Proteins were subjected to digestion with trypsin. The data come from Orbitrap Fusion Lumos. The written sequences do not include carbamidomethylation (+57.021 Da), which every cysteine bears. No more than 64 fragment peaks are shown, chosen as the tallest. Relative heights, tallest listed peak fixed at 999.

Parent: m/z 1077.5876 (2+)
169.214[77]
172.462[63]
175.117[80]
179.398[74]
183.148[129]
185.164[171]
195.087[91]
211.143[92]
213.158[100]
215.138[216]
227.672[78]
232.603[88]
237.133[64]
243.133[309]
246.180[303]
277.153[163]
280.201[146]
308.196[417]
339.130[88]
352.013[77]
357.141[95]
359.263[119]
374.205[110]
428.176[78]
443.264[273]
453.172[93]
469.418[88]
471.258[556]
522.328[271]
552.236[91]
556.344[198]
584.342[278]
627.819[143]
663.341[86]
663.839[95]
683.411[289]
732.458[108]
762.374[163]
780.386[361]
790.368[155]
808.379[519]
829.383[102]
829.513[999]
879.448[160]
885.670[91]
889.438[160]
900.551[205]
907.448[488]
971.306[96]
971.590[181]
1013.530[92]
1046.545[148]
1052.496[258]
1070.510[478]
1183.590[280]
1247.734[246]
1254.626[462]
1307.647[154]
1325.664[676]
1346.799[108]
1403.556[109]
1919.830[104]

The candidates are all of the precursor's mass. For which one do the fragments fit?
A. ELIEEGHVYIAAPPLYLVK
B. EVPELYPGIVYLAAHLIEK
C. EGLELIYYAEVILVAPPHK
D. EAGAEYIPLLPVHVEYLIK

Best fit: A
Matches (b and y ions) = 18 for A, 0 for B, 0 for C and 0 for D.

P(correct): 99%
Peak annotations: 829.513 (y(7)); 1325.664 (b(12)); 471.258 (internal PPLY); 808.379 (b(7)); 907.448 (b(8)); 1070.510 (b(9)); 1254.626 (b(11)); 308.196 (internal PPL); 780.386 (a(7)); 243.133 (b(2)); 246.180 (y(2)); 683.411 (internal PPLYLV); 1183.590 (b(10)); 584.342 (internal PPLYL); 522.328 (y(4)); 1052.496 (b(9)-H2O); 1247.734 (y(11)); 215.138 (a(2)); 900.551 (y(8)); 971.590 (y(9)); 185.164 (internal LV-CO); 277.153 (internal YI); 879.448 (a(8)); 889.438 (b(8)-H2O); 790.368 (b(7)-H2O); 1307.647 (b(12)-H2O); 627.819 (b(11)^2+); 183.148 (internal PL-CO); 359.263 (y(3)); 374.205 (internal PLY); 1346.799 (y(12)); 732.458 (y(6)); 213.158 (internal LV); 663.839 (b(12)^2+ isotope); 453.172 (internal EEGH); 211.143 (internal PL); 195.087 (internal GH); 663.341 (b(12)^2+); 237.133 (internal HV)